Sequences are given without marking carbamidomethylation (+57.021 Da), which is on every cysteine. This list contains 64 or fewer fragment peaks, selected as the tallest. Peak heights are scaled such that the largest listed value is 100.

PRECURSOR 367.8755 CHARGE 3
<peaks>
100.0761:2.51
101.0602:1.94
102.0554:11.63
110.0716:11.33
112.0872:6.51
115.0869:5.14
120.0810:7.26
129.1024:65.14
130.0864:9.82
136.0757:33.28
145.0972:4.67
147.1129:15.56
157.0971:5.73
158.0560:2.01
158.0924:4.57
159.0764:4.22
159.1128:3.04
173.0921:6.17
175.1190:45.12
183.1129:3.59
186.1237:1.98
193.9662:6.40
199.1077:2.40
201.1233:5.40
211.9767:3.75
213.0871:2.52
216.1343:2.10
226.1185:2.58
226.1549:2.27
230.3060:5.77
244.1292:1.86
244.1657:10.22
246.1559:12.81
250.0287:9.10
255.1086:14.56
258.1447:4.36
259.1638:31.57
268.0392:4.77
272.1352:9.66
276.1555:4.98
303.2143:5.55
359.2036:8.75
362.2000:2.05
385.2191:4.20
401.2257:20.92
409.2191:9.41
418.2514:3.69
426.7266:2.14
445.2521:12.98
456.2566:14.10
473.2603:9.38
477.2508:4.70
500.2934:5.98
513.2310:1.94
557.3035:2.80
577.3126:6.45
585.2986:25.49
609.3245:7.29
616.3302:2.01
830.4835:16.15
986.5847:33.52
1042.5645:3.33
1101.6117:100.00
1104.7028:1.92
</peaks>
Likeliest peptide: DRLAEVSRR [99%]
Modified residues: none
Calculated mass: 1100.6051 Da
Precursor mass error: -0.3 ppm
Intensity explained: 52%
Backbone bonds with an ion: 7 of 8
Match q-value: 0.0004
Measured neutral mass: 1100.605 Da
Ions assigned: 102.06 = immonium E; 112.09 = immonium R-NH3; 158.09 = y1-NH3; 175.12 = y1; 255.11 = b2-NH3; 259.16 = y4^2+; 272.14 = b2; 359.20 = y6^2+; 362.20 = p-NH3^3+; 385.22 = b3; 401.23 = y3-NH3; 418.25 = y3; 456.26 = b4; 500.29 = y4-NH3; 557.30 = a5; 585.30 = b5; 830.48 = y7; 986.58 = y8; 1101.61 = p

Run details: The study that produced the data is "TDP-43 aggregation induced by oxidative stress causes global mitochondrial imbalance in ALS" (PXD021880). Sampled organism(s): Mus musculus. The digestion used trypsin. The experiment used Q Exactive HF as its mass spectrometer. Fragment peaks have been charge-reduced to 1+ wherever their charge could be determined.